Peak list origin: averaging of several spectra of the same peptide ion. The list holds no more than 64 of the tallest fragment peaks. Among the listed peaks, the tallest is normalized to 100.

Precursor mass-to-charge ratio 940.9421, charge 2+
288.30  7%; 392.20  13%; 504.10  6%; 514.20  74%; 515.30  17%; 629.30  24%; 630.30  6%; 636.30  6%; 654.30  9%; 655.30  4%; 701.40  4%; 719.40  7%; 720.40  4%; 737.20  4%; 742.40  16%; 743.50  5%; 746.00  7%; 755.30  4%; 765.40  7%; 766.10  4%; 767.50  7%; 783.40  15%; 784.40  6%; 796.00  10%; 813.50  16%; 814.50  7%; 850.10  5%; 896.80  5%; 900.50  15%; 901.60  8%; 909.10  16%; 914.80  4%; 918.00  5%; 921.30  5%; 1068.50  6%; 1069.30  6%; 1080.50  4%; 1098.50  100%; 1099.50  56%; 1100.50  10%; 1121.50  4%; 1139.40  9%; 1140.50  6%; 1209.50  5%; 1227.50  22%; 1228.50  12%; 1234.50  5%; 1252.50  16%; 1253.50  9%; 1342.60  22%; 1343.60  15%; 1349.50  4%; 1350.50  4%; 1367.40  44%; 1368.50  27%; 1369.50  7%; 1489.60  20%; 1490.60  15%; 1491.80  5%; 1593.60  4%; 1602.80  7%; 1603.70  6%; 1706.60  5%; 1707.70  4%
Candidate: M(ox)MLFDEPTSALDPELR
Est. probability: 0.50
Alternative assignments: MM(ox)LFDEPTSALDPELR, 0.50
Species: Escherichia coli
Fragment matches (first sequence): 288.30 -> y2+, 392.20 -> b3+, 514.20 -> y4+, 515.30 -> y4+ iso1, 629.30 -> y5+, 630.30 -> y5+ iso1, 636.30 -> b5-H2O+, 654.30 -> b5+, 655.30 -> b5+ iso1, 742.40 -> y6+, 743.50 -> y6+ iso1, 755.30 -> a6+, 765.40 -> b6-H2O+, 783.40 -> b6+, 784.40 -> b6+ iso1, 813.50 -> y7+, 814.50 -> y7+ iso1, 900.50 -> y8+, 901.60 -> y8+ iso1, 1068.50 -> b9+, 1080.50 -> y10-H2O+, 1098.50 -> y10+, 1099.50 -> y10+ iso1, 1121.50 -> b10-H2O+, 1139.40 -> b10+, 1140.50 -> b10+ iso1, 1209.50 -> y11-H2O+, 1227.50 -> y11+, 1228.50 -> y11+ iso1, 1234.50 -> b11-H2O+, 1252.50 -> b11+, 1253.50 -> b11+ iso1, 1342.60 -> y12+, 1343.60 -> y12+ iso1, 1349.50 -> b12-H2O+, 1350.50 -> b12-H2O+ iso1, 1367.40 -> b12+, 1368.50 -> b12+ iso1, 1489.60 -> y13+, 1490.60 -> y13+ iso1, 1593.60 -> b14+, 1602.80 -> y14+, 1603.70 -> y14+ iso1, 1706.60 -> b15+, 1707.70 -> b15+ iso1

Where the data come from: This one is from Escherichia coli. Ion dissociation was performed by CID. Low-resolution MS/MS; allow 0.5 m/z on fragment masses.